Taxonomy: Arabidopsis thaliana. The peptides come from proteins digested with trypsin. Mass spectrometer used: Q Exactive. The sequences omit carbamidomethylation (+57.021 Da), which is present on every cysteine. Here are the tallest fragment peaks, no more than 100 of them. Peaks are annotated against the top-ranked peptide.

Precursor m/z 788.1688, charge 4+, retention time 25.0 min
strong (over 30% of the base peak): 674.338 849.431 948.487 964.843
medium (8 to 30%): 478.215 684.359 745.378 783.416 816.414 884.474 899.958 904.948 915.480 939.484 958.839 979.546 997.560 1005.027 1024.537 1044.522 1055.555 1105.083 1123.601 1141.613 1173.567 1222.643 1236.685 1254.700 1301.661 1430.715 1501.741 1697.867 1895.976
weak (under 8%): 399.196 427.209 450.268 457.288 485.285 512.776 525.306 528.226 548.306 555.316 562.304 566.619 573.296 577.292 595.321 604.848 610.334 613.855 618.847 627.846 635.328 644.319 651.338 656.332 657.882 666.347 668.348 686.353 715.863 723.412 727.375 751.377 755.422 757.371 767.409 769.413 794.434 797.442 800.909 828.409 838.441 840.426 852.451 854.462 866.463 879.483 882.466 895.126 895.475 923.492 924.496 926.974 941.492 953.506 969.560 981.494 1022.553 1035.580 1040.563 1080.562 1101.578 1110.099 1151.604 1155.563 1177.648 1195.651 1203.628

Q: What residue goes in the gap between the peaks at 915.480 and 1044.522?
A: The step is 129.042; glutamate (E) has residue mass 129.043 and matches it.

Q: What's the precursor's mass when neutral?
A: It is 3148.646 Da, since (m/z − 1.00728) × 4 gives that value.

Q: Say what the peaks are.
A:
mz,ion
478.215,y4
577.292,y5
674.338,y6
745.378,y7
816.414,y8
915.480,y9
1044.522,y10
1173.567,y11
1301.661,y12
651.338,y12++
1430.715,y13
715.863,y13++
1501.741,y14
751.377,y14++
800.909,y15++
1697.867,y16
849.431,y16++
566.619,y16+++
899.958,y17++
1895.976,y18
948.487,y18++
1005.027,y19++
1055.555,y20++
1105.083,y21++
964.843,y27+++
684.359,b6
941.492,b8
1040.563,b9
1141.613,b10
1254.700,b11
627.846,b11++
958.839,b27+++
656.332,y6-H2O
1155.563,y11-H2O
840.426,y16-H2O++
939.484,y18-H2O++
450.268,b4-H2O
666.347,b6-H2O
794.434,b7-H2O
923.492,b8-H2O
1022.553,b9-H2O
1123.601,b10-H2O
562.304,b10-H2O++
1236.685,b11-H2O
618.847,b11-H2O++
525.306,internal PVAEK
555.316,internal PITDK

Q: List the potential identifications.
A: EKPITDKEVTIPTPVAEKEEVAAPVSDEK
Chance of being right: 99%

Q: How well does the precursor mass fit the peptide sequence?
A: Calculated m/z: 788.1671; error: +2.2 ppm.

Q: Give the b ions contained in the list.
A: b6, b8, b9, b10, b11 and b27.

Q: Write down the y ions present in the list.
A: y4, y5, y6, y7, y8, y9, y10, y11, y12, y13, y14, y15, y16, y17, y18, y19, y20, y21 and y27.

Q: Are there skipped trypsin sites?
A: The count is 2, after K7 and K18.